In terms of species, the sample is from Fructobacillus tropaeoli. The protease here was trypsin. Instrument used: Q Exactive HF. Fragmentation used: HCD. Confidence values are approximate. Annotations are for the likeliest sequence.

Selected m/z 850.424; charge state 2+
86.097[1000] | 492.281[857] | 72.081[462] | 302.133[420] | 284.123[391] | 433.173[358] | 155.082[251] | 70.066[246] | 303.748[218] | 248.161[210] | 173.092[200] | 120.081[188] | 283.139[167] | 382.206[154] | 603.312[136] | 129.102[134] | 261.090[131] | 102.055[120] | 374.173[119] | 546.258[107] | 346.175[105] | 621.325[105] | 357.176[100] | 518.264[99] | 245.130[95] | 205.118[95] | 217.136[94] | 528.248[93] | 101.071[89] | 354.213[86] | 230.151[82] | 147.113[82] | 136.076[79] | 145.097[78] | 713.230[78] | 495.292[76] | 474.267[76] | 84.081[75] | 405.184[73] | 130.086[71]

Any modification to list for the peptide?
No, none to report.

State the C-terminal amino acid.
Lysine [K].

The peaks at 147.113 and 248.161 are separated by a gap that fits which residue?
Measured gap 101.048 versus residue mass 101.048: a match to threonine (T).

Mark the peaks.
147.113 is y1 | 248.161 is y2 | 492.281 is y4 | 621.325 is y5 | 173.092 is b2 | 302.133 is b3 | 433.173 is b4 | 546.258 is b5 | 129.102 is y1-H2O | 130.086 is y1-NH3 | 230.151 is y2-H2O | 474.267 is y4-H2O | 603.312 is y5-H2O | 155.082 is b2-H2O | 284.123 is b3-H2O | 528.248 is b5-H2O | 145.097 is a2 | 518.264 is a5 | 217.136 is internal-MI-CO | 245.130 is internal-MI | 261.090 is internal-EM | 346.175 is internal-PFT | 374.173 is internal-EMI | 70.066 is P immonium | 72.081 is V immonium | 84.081 is K-NH3 immonium | 86.097 is L/I immonium | 102.055 is E immonium | 120.081 is F immonium

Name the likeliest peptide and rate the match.
* ATEMIVMGFVEPFTK (99%)

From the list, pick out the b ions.
b2, b3, b4 and b5.

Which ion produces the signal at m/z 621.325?
mz=621.325; ion=y5; description=the last 5 residues (EPFTK), charge 1+

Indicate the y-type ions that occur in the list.
y1, y2, y4 and y5.